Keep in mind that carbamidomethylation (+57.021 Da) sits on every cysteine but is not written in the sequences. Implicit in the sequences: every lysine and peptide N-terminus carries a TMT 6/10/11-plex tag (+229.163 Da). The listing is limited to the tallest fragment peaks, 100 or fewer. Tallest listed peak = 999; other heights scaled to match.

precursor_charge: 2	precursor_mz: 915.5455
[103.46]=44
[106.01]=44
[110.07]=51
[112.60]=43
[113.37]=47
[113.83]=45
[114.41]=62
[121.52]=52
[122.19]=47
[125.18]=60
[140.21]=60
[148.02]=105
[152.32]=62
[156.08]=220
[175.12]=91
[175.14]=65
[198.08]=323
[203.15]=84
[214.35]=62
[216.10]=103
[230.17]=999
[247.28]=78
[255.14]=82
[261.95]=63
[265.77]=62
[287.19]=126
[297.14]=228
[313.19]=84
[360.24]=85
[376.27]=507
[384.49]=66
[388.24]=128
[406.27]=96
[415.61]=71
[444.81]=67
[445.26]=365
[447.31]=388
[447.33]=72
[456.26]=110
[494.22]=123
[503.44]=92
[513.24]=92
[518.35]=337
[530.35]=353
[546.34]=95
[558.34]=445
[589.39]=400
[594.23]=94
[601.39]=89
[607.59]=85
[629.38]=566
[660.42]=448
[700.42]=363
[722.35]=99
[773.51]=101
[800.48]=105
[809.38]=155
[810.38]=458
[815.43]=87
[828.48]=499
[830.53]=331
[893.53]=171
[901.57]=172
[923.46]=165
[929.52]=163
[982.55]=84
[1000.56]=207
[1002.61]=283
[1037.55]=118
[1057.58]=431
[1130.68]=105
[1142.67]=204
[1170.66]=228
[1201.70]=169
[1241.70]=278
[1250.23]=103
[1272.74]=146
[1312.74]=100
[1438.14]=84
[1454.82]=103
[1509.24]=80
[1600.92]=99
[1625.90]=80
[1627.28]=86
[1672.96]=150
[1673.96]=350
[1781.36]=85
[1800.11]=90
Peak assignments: cleaved tag = 230.17; b1 = 287.19; int. GIAA = 313.19; a2 = 360.24; y1 = 376.27; b2 = 388.24; b3 = 445.26; y2 = 447.31; y3 = 518.35; a4 = 530.35; b4 = 558.34; y4 = 589.39; a5 = 601.39; b5 = 629.38; y5 = 660.42; b6 = 700.42; y6 = 773.51; a7 = 800.48; b7 = 828.48; y7 = 830.53; y8 = 901.57; b8 = 929.52; b9-18 = 982.55; b9 = 1000.56; y9 = 1002.61; b10 = 1057.58; y10 = 1130.68; a11 = 1142.67; b11 = 1170.66; y11 = 1201.70; b12 = 1241.70; y12 = 1272.74; b13 = 1312.74; b15 = 1454.82
Peptide candidates: {"GTGIAAQTAGIAAAAK": "99%"}
Elemental formula: C74[13C]8H142N20[15N]2O24; Monoisotopic mass: 1829.0776 Da; Mass error: -0.7 ppm; Explained intensity: 62%; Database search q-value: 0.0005; Protein match: Small ribosomal subunit protein uS11m (Mrps11, Q9DCA2); Observed mass: 1829.076 Da

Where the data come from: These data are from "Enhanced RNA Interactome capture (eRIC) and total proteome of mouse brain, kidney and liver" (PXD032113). The sample under study is from Mus musculus. For digestion, trypsin was used. Note that the instrument was Orbitrap Fusion Lumos.